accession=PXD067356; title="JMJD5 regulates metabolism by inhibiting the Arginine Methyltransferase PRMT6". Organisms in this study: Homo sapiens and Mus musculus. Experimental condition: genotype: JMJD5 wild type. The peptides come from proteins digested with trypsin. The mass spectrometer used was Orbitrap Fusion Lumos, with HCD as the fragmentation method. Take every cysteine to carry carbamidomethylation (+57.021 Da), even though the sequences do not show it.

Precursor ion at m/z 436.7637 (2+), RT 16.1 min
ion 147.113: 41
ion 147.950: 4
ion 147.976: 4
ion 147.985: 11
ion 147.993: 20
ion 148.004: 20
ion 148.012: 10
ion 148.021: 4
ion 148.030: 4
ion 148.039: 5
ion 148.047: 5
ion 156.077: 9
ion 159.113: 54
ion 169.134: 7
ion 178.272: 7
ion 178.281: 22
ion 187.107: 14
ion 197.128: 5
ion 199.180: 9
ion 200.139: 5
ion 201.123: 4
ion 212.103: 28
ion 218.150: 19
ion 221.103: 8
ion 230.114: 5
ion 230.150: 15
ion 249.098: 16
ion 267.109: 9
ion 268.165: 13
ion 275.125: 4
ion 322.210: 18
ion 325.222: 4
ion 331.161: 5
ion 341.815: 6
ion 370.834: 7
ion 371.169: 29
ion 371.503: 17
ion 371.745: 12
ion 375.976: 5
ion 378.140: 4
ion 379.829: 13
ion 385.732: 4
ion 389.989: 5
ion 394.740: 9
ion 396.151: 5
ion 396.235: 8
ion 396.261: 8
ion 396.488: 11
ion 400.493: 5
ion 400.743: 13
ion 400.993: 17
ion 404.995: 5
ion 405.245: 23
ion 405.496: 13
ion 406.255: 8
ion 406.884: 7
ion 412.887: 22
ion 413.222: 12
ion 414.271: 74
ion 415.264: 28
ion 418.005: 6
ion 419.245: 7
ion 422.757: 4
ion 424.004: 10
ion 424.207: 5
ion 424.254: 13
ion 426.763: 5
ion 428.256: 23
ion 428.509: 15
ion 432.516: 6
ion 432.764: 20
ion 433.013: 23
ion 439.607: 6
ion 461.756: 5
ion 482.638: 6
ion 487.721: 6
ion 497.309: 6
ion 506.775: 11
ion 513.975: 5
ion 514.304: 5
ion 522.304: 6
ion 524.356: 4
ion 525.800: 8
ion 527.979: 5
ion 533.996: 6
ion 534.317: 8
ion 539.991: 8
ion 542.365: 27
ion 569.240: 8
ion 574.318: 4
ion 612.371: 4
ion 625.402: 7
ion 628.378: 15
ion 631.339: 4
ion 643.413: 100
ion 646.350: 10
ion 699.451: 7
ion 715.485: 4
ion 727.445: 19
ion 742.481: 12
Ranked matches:
#1 (+43.01)-SVTKPVAK | probable
Modified residues: carbamylation on the N-terminus; Elemental formula: C38H69N11O12; Precursor error: +0.1 ppm; Cleavages seen: 6 of 7; Observed mass: 871.513 Da; Order taken from the database: P5-V6
Labelled peaks:
643.413: y6
414.271: y4
147.113: y1
212.103: b2-18
542.365: y5
218.150: y2
322.210: y6^2+
268.165: PVA internal
371.745: y7^2+
742.481: y7
396.261: y4-18
625.402: y6-18
230.114: b2
200.139: y2-18
331.161: b3
325.222: KPV internal
201.123: y2-17